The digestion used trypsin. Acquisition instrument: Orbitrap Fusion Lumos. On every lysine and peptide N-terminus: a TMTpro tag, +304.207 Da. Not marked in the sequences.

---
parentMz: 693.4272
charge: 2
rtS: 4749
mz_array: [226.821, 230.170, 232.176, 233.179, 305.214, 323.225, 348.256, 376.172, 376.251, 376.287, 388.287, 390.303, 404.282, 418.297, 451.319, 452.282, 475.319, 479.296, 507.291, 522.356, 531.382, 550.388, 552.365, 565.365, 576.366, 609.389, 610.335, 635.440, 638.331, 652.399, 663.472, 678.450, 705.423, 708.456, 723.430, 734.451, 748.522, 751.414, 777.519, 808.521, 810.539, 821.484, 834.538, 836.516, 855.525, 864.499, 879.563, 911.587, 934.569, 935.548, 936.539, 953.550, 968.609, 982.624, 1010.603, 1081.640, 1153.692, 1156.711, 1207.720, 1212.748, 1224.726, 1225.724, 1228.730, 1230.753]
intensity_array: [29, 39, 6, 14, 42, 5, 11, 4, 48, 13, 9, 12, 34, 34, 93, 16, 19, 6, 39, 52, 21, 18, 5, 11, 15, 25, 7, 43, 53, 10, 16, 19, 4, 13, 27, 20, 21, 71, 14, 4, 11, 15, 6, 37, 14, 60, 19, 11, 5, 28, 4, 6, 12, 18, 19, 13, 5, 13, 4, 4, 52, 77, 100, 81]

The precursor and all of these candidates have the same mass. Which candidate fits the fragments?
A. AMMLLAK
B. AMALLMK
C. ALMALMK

The answer is A.

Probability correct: 99%
Interpreted peaks: whole tag 305.21, a1 348.26, int MML 376.17, b1 376.25, y1 451.32, a2 479.30, b2 507.29, y2 522.36, a3 610.34, y3 635.44, b3 638.33, y4 748.52, b4 751.41, b5 864.50, y5 879.56, y6 1010.60
Another precursor seems to contribute: LIFVGTK (2+), giving b2 531.38, y2 552.37, y3 609.39, b3 678.45, y4 708.46, b4 777.52, b5 834.54, y5 855.53, y6 968.61